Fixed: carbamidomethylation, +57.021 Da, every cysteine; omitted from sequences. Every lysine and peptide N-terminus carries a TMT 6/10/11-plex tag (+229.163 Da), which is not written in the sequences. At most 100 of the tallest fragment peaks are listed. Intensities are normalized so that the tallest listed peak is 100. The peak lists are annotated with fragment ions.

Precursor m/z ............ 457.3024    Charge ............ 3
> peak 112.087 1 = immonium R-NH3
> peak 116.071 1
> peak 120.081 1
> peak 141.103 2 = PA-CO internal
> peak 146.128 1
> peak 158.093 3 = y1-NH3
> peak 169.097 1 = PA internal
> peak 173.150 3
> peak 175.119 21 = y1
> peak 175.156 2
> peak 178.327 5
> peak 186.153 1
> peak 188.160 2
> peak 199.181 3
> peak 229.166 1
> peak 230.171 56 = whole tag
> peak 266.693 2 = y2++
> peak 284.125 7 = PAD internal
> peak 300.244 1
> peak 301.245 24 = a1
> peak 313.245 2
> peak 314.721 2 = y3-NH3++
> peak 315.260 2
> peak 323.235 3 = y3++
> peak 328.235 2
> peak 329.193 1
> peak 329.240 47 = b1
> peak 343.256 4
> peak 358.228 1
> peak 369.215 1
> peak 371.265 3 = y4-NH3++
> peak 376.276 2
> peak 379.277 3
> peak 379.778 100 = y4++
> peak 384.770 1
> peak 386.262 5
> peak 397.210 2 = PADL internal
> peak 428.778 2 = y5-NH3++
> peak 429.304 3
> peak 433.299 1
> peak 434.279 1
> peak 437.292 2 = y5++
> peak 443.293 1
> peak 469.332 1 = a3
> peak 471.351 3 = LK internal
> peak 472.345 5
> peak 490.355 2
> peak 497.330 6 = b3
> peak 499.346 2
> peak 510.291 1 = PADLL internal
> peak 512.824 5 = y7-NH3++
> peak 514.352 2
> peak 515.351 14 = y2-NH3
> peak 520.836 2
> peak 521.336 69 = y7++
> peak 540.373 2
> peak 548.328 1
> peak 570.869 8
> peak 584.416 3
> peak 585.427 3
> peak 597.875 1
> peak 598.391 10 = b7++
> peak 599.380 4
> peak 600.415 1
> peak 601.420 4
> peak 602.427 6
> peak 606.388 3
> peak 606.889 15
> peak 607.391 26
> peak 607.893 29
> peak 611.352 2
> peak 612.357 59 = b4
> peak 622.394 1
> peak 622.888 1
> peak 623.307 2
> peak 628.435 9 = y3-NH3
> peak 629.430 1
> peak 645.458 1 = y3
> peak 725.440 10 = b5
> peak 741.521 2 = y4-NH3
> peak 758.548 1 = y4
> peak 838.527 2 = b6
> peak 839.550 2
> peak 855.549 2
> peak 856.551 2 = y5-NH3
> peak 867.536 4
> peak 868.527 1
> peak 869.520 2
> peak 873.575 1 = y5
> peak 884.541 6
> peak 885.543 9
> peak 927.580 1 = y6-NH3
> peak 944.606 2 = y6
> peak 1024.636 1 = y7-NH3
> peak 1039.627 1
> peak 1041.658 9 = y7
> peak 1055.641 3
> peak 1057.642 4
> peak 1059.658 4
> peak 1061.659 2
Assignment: VPADLLKR (high)
Chemical formula: C57[13C]8H114N14[15N]2O15
Mass error: -0.4 ppm
Bonds covered: 7 of 7
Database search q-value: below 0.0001
Organism: Homo sapiens
Measured neutral mass: 1368.885 Da

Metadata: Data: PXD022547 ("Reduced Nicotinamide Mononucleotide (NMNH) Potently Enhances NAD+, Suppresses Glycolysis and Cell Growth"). Sample organism: Homo sapiens. Recorded for this sample: material: cultured cells. The proteins were cleaved with trypsin. Fragmentation: HCD; instrument: Orbitrap Fusion Lumos.